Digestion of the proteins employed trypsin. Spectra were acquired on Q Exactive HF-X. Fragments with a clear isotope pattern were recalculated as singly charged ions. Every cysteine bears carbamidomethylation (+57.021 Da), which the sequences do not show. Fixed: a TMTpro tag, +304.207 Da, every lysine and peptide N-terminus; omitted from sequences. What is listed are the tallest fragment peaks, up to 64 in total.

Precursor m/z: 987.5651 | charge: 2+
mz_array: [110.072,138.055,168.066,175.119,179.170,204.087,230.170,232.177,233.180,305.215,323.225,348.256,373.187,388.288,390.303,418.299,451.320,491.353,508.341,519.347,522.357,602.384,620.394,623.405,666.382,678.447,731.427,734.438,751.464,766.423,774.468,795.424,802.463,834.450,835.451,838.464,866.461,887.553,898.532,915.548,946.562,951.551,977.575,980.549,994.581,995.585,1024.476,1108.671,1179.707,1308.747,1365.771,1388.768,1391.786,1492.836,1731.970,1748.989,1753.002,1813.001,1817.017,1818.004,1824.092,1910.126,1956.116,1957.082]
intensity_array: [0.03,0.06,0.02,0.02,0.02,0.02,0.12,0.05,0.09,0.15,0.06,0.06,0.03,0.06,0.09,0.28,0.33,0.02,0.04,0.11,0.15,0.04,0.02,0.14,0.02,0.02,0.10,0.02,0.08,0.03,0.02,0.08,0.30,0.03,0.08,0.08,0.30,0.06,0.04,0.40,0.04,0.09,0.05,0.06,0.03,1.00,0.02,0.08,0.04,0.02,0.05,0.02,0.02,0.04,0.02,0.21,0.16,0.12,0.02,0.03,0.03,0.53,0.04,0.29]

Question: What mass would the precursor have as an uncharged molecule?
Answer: 1973.116 Da, calculated as (m/z − 1.00728) × 2.

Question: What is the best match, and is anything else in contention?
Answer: LTM(ox)EAIPFQTAK
Confidence: very strong

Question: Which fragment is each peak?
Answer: 995.585 = y6 | 915.548 = b6-CH4SO | 451.320 = y1 | 802.463 = b5-CH4SO | 866.461 = b5 | 418.299 = b1 | 305.215 = cleaved tag | 522.357 = y2 | 623.405 = y3 | 519.347 = b2 | 731.427 = b4-CH4SO | 390.303 = a1 | 795.424 = b4 | 1108.671 = y7 | 838.464 = a5 | 751.464 = y4 | 977.575 = y6-H2O | 1179.707 = y8 | 602.384 = b3-CH4SO | 898.532 = y5 | 1492.836 = y11-CH4SO | 373.187 = internal PFQ | 666.382 = b3 | 734.438 = y4-NH3 | 1391.786 = y10-CH4SO | 1388.768 = b10-CH4SO | 1308.747 = y9 | 491.353 = a2

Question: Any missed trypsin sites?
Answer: Missed cleavages: none.

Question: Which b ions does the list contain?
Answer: b1, b2, b3, b4 and b5.